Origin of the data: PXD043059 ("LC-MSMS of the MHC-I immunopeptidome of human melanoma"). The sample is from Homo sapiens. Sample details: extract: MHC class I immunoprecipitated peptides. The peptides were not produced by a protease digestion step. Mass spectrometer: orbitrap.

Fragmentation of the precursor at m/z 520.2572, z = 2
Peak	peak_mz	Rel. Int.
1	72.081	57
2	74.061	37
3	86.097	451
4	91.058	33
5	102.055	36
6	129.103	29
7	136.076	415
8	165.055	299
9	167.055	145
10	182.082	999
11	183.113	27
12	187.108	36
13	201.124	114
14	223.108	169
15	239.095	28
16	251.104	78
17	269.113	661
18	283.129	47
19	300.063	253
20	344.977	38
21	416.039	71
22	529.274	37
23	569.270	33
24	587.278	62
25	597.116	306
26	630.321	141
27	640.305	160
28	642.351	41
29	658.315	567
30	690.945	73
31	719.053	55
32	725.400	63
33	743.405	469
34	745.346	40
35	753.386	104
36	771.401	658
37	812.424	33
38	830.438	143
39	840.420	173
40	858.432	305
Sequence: ETREAALSY
Reliability: 99%
Elemental formula: C44H70N12O17 | Protein match: Ubiquitin conjugation factor E4 B (UBE4B, O95155) | Precursor neutral mass: 1038.500 Da | Stretches of unproven order: E1-A5
Peak annotations: Imm-T 74.061, Imm-L/I 86.097, a1 102.055, Imm-Y 136.076, y1 182.082, LS-H2O internal 183.113, LS internal 201.124, y2-H2O 251.104, y2 269.113, b5-H2O 569.270, b5 587.278, a6 630.321, b6-H2O 640.305, b6 658.315, a7 743.405, b7-H2O 753.386, b7 771.401, a8 830.438, b8-H2O 840.420, b8 858.432